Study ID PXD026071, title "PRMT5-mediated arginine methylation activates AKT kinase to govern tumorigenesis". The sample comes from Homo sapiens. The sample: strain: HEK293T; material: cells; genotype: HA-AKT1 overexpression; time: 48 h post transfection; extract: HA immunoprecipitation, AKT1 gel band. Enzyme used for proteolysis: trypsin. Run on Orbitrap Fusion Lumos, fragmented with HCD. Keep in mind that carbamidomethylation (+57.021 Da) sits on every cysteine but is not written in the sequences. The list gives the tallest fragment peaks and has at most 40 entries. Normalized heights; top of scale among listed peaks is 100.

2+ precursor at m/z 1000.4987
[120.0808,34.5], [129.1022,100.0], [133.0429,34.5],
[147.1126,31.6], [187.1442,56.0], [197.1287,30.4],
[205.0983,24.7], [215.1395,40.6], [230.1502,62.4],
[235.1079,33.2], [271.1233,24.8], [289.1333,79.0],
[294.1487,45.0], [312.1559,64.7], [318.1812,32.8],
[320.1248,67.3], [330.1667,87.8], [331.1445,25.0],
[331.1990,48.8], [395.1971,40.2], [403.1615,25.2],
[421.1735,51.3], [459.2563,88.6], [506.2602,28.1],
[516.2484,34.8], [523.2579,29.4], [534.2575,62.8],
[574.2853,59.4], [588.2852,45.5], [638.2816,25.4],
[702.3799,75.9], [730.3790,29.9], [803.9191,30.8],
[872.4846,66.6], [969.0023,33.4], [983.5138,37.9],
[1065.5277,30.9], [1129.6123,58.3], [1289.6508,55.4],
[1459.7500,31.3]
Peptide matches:
#1 ITDFGLCKEGIKDGATM[Oxidation]K | very strong
Modifications: oxidation on M17
Matched intensity: 76%
Bond coverage: 9 of 17
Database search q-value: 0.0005
Precursor neutral mass: 1998.983 Da
Order not fixed by the main ion series: I1-T2, F4-G5, L6-K8, E9-K12, G14-A15
Fragment matches:
120.0808	immonium F
129.1022	y1-H2O
133.0429	immonium C(cam)
147.1126	y1
187.1442	a2
197.1287	b2-H2O
215.1395	b2
230.1502	y2-CH4SO
294.1487	y2
312.1559	b3-H2O
318.1812	internal-FGL
320.1248	internal-DFG
330.1667	b3
331.1445	internal-GLC
331.1990	y3-CH4SO
395.1971	y3
421.1735	internal-TDFG
459.2563	y5-CH4SO
506.2602	a5
516.2484	b5-H2O
523.2579	y5
534.2575	b5
574.2853	y6-CH4SO
638.2816	y6
702.3799	y7-CH4SO
872.4846	y9-CH4SO
1065.5277	y10
1289.6508	y12-CH4SO